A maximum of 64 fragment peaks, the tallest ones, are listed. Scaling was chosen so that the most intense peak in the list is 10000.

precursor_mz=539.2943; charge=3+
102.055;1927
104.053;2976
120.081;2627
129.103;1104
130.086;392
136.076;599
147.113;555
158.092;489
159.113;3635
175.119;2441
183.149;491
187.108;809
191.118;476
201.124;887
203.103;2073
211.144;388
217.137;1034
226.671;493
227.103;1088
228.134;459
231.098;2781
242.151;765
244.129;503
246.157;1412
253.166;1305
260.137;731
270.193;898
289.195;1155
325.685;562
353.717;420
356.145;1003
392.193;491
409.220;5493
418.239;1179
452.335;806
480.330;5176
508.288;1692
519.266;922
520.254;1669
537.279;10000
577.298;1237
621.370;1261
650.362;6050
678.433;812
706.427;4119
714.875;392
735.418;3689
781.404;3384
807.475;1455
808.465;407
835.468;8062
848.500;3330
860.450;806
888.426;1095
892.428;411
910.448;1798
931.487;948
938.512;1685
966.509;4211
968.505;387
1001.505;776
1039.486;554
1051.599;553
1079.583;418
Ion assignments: Imm-E = 102.055 | Imm-M = 104.053 | Imm-Y = 136.076 | y1-NH3 = 158.092 | y1 = 175.119 | internal PL-CO = 183.149 | internal PL = 211.144 | internal PE = 227.103 | internal IQ = 242.151 | y2 = 246.157 | b2-NH3 = 253.166 | b2 = 270.193 | b5++ = 289.195 | y5++ = 325.685 | b6++ = 353.717 | internal PEE = 356.145 | y3-NH3 = 392.193 | y3 = 409.220 | b7++ = 418.239 | a4 = 452.335 | b4 = 480.330 | y4-H2O = 519.266 | y8++ = 520.254 | y4 = 537.279 | y5 = 650.362 | a6 = 678.433 | b6 = 706.427 | y6 = 781.404 | a7 = 807.475 | b7 = 835.468 | y7-H2O = 892.428 | y7 = 910.448 | a8 = 938.512 | b8 = 966.509 | y8 = 1039.486
Interpretation: IRPLPEEMIQYAR, 99%
Molecular formula: C72H118N20O20S
Precursor mass error: +3.6 ppm
Intensity explained: 68%
Bond coverage: 10 of 12
Species: Gallus gallus
Measured neutral mass: 1614.861 Da

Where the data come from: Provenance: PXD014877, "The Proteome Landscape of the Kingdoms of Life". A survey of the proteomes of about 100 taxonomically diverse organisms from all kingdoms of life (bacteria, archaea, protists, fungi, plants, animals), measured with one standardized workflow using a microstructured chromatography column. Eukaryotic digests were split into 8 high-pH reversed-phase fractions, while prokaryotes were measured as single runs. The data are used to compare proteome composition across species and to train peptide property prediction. Experimental condition: organism: Gallus gallus; fraction: high-pH fraction 7. Enzyme: trypsin. Instrument: Q Exactive (fragmentation by HCD).